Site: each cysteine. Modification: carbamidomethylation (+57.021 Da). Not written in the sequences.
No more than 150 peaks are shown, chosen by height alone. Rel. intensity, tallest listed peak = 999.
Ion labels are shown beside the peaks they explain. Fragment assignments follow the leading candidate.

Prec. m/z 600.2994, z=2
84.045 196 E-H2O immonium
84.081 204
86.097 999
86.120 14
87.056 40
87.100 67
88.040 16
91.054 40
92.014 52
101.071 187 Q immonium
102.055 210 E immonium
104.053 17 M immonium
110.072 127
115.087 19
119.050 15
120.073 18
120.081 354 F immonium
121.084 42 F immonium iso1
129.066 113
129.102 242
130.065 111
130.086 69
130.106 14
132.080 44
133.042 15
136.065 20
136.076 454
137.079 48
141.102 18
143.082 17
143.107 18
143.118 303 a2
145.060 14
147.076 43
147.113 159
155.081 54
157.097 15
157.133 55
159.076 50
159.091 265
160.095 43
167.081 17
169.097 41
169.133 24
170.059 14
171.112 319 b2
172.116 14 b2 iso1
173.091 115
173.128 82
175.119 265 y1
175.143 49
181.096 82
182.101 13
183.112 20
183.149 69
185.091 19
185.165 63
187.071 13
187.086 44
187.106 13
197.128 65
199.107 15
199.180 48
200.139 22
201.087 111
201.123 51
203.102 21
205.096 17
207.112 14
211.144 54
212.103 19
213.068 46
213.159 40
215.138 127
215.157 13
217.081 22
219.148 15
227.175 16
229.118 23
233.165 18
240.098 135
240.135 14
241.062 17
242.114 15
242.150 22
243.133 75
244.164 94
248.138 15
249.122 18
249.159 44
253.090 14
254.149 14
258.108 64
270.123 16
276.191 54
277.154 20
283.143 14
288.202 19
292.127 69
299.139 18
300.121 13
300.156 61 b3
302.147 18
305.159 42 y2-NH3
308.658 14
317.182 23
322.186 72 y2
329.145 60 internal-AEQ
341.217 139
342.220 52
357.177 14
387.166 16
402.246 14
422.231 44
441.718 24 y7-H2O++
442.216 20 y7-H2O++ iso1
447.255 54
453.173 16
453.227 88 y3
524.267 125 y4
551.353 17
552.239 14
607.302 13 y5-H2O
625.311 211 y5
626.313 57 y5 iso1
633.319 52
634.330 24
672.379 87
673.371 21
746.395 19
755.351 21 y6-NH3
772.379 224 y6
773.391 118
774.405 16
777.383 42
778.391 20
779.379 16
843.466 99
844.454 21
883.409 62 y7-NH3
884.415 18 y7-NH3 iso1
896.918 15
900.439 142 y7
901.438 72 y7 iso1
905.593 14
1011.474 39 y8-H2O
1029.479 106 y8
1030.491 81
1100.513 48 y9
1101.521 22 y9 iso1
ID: VAEQFTAMFR
ID confidence: firm, 99%
Runners-up: none
Calculated mass: 1198.5805 Da
Bonds covered: 9 of 9
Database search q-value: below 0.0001
Source protein: Tubulin beta chain (PANT1444_LOCUS3371, A0A7S0E3J5)
Precursor neutral mass: 1198.584 Da
Order not shown by the fragments: none

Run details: organism=Phaeocystis antarctica. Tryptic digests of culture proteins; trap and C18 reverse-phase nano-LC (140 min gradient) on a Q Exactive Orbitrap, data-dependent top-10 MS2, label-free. Enzyme used for proteolysis: trypsin. Acquired on Q Exactive.